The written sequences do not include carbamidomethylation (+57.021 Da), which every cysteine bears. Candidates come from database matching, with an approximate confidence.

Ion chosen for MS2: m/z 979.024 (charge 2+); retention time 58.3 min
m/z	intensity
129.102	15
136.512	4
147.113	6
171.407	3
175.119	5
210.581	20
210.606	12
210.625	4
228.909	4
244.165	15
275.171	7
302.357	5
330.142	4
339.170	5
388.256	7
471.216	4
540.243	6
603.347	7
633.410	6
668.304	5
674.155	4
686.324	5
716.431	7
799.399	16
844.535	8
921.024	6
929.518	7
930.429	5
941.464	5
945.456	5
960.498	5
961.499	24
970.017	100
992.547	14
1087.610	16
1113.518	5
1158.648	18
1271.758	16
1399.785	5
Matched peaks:
| m/z | ion |
|---|---|
| 129.102 | y1-H2O |
| 147.113 | y1 |
| 275.171 | y2 |
| 330.142 | internal-SQN |
| 339.170 | b3-H2O |
| 388.256 | y3 |
| 471.216 | b4 |
| 540.243 | b5-H2O |
| 603.347 | y5 |
| 668.304 | b6-H2O |
| 716.431 | y6 |
| 799.399 | b7 |
| 970.017 | prec-H2O++ |
| 1087.610 | y9 |
| 1113.518 | b10 |
| 1158.648 | y10 |
| 1399.785 | y12 |
Proposed peptide: [+42.0106]-VSQNSQLANEKLSQLQK 99%
Mods: acetylation on the N-terminus
Formula: C82H141N25O30
Theoretical neutral mass: 1956.0276 Da
Intensity explained: 56%
Protein match: Rho-associated protein kinase 1 (ROCK1, Q13464)
Residues: 529-545
Order not fixed by the main ion series: V1-N4, Q6-L7, N9-E10, S13-Q14

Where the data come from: The sample was taken from Homo sapiens. Experimental condition: material: cultured breast cancer cells. Proteins were digested with trypsin. Fragmentation was carried out by HCD.